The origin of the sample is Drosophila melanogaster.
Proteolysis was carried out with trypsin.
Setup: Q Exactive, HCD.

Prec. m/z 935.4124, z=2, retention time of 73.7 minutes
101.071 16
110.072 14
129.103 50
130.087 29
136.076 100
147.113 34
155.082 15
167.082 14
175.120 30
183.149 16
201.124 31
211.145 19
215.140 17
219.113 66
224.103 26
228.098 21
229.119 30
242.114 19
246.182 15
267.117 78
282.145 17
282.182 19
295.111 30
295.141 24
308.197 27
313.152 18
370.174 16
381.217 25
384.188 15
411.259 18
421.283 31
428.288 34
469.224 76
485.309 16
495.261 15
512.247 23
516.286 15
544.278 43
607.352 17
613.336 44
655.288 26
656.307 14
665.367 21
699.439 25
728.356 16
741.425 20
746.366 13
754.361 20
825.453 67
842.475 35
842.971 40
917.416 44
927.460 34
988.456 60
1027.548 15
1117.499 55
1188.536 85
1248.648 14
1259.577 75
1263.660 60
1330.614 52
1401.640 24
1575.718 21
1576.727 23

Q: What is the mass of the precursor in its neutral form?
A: Result 1868.810 Da; calc: (m/z − 1.00728) × 2.

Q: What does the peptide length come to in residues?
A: 17 residues in total.

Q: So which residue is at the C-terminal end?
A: Arginine [R].

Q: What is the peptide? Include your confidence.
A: YMSSAAAAEAYVADYMR [almost certain, 99%]

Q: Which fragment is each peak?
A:
- immonium Y, 136.076
- y1, 175.120
- a2, 267.117
- b2, 295.111
- y3, 469.224
- y5, 655.288
- y6, 754.361
- y7, 917.416
- y8, 988.456
- y9, 1117.499
- y10, 1188.536
- y11, 1259.577
- y12, 1330.614
- y13, 1401.640
- y15, 1575.718
- y15 M+1, 1576.727